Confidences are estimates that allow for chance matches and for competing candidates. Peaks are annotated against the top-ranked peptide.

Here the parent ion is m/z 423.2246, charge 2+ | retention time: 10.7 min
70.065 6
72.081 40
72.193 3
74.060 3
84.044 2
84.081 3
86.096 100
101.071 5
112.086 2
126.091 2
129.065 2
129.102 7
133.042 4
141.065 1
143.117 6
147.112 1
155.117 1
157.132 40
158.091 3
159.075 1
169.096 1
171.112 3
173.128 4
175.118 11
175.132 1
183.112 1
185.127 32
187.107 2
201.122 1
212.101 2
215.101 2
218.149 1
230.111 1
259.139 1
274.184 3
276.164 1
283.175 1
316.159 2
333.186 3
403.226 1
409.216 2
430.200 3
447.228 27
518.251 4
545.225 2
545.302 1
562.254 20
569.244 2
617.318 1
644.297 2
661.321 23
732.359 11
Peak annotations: {"y(1) +R": 175.118, "y(2) +T": 276.164, "y(3) +G": 333.186, "y(4) +N": 447.228, "y(5) +D": 562.254, "y(6) +V": 661.321, "y(7) +A": 732.359, "b(2) +LA": 185.127, "y(1)-NH3": 158.091, "y(2)-NH3": 259.139, "y(3)-NH3": 316.159, "y(4)-NH3": 430.200, "y(5)-NH3": 545.225, "y(6)-NH3": 644.297, "a(2)": 157.132, "internal GT-H2O": 141.065, "internal AV-CO": 143.117, "internal GT": 159.075, "internal AV": 171.112, "internal VD-CO": 187.107, "internal VD": 215.101, "Imm-V": 72.081, "Imm-T": 74.060, "Imm-L/I": 86.096, "Imm-R-NH3": 112.086}
Match: LAVDNGTR (secure)
Formula: C34H60N12O13; Calculated mass: 844.4403 Da; Error: -6.7 ppm; Intensity explained: 84%; Bond coverage: 7 of 7; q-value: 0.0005; From protein: Putative ABC transporter, periplasmic binding component, ATP-dependent toluene efflux transporter (yrbD, A0A0K2G8H8); Species: Nitrospira moscoviensis; Observed mass: 844.435 Da; Order not shown by the fragments: none

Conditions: The specimen is from Nitrospira moscoviensis. Experimental condition: run type: fraction series; strain: M-1; genome: NZ_CP011801.1; material: cells; medium: NOB mineral salts medium with nitrite; setting: membrane bioreactor, steady state; extract: soluble protein fraction, high pH reversed-phase fractionated; fraction: high pH fraction 1. Proteins were cut into peptides with trypsin. Recorded on Q Exactive.